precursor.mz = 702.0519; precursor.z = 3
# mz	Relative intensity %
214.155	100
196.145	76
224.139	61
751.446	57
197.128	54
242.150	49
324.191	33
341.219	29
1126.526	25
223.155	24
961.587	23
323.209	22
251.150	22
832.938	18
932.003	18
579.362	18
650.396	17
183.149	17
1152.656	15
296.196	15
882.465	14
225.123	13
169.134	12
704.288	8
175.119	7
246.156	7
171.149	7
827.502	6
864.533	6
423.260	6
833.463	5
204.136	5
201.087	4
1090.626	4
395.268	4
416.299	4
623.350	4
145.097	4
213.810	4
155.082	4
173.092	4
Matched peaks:
416.299	y3
579.362	y4
650.396	y5
751.446	y6
864.533	y7
961.587	y8
1090.626	y9
832.938	y14^2+
882.465	y15^2+
932.003	y16^2+
242.150	b2
341.219	b3
224.139	b2-18
225.123	b2-17
323.209	b3-18
324.191	b3-17
423.260	b4-17
214.155	a2
145.097	internal-TA-28
155.082	internal-TA-18
173.092	internal-TA
Shortlist: {"QLVVSSERDEPITAYLRK": "99%"}
Mods: none
Matched intensity: 61%
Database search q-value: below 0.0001
Neutral mass: 2103.134 Da
Order not fixed by the main ion series: Q1-L2, S5-D9, L16-K18

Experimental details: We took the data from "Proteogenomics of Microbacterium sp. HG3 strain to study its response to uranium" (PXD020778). Origin (species): Microbacterium sp. Enzyme used for proteolysis: trypsin. Data were collected on Q Exactive HF.